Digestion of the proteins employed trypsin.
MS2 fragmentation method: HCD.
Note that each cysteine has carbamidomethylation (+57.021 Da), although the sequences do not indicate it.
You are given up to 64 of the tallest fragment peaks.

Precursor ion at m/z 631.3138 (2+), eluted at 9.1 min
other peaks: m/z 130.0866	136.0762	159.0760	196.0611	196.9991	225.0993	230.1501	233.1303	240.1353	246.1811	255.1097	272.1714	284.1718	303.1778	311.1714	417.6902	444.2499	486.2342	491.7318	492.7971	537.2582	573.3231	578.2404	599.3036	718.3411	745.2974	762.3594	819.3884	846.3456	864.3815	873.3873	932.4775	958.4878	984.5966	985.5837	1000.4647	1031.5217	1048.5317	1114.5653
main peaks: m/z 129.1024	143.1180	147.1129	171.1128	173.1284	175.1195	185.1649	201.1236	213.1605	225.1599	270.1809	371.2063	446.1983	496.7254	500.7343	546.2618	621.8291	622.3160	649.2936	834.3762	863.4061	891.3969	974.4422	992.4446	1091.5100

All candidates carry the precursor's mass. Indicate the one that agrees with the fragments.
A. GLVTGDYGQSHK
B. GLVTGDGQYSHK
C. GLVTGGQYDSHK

Pick C, GLVTGGQYDSHK. b and y ions matched to peaks: 13 for A, 13 for B and 15 for C.

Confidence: high
Peak identities:
* 992.4446 = y9+
* 891.3969 = y8+
* 171.1128 = b2+
* 129.1024 = y1-H2O+
* 143.1180 = a2+
* 496.7254 = y9++
* 834.3762 = y7+
* 201.1236 = internal-VT
* 270.1809 = b3+
* 1091.5100 = y10+
* 185.1649 = internal-LV-CO
* 649.2936 = y5+
* 371.2063 = y3+
* 147.1129 = y1+
* 974.4422 = y9-H2O+
* 446.1983 = y8++
* 173.1284 = internal-VT-CO
* 546.2618 = y10++
* 213.1605 = internal-LV
* 486.2342 = y4+
* 284.1718 = y2+
* 873.3873 = y8-H2O+
* 130.0866 = y1-NH3+
* 537.2582 = y10-H2O++
* 136.0762 = imm Y
* 417.6902 = y7++
* 225.0993 = internal-SH
* 159.0760 = internal-TG